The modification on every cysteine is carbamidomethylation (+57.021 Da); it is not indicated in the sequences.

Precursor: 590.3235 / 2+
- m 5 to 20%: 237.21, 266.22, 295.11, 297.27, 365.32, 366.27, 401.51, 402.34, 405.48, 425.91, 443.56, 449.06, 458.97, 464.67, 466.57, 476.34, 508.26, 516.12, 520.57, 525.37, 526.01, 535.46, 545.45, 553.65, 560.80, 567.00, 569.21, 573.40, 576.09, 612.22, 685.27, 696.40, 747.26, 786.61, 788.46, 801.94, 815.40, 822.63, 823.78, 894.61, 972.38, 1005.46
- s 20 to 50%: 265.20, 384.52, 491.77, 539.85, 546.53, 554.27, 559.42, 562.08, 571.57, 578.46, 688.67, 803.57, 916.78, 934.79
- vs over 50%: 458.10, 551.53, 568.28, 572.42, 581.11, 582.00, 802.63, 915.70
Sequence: TYINHWLAR(+6) (secure)
Calculated mass: 1178.6292 Da; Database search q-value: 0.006; From protein: Dolichyl-phosphate-mannose--protein mannosyltransferase 2 (PMT2, P31382); Protein positions: 281-289; Taxon: Saccharomyces cerevisiae
Fragment assignments: a2 237.21 | b2 265.20 | y3 365.32 | y4 551.53 | precursor-H2O++ 581.11 | y5 688.67 | y6 802.63 | y6 isotope 803.57 | b6 815.40 | y7 915.70 | y7 isotope 916.78

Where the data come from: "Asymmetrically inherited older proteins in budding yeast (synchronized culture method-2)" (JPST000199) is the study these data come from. Species sampled: Saccharomyces cerevisiae. Conditions of this sample: run type: fraction series; material: daughter cells; time: one synchronized cell cycle from virgin G1 cells; fraction: 20. Protein cleavage by trypsin. Source instrument: LTQ Orbitrap. Fragments were measured at unit resolution, so match them within 0.5 m/z.